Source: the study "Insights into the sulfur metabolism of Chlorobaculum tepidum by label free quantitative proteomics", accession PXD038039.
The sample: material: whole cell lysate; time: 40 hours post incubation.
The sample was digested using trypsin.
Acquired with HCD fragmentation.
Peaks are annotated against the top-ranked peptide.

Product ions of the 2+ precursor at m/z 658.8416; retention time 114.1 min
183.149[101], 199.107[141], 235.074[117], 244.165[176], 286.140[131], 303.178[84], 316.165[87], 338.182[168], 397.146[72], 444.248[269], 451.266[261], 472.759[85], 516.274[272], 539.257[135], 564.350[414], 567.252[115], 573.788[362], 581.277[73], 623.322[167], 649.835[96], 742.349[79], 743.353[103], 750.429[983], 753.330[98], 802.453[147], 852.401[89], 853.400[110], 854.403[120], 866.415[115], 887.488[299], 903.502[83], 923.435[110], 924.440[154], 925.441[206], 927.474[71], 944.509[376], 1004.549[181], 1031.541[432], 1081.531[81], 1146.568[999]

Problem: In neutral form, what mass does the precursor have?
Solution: The value is 1315.669 Da, the product of (m/z − 1.00728) and 2.

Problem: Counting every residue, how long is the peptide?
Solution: Length: 11 residues.

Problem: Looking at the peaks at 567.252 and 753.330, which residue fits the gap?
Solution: Measured gap 186.078 versus residue mass 186.079: a match to tryptophan (W).

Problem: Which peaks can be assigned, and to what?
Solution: 338.18 y2; 451.27 y3; 564.35 y4; 750.43 y5; 887.49 y6; 444.25 y6^2+; 944.51 y7; 472.76 y7^2+; 1031.54 y8; 516.27 y8^2+; 1146.57 y9; 573.79 y9^2+; 623.32 y10^2+; 286.14 b3; 567.25 b6; 753.33 b7; 866.42 b8; 927.47 y7-17; 539.26 a6; 649.84 precursor-18^2+; 397.15 int(DSGH)

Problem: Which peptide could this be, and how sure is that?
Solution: AVDSGHWLLYR (firm)

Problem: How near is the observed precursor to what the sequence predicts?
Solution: Compared with the calculated m/z (658.8409), the error amounts to +1.0 ppm.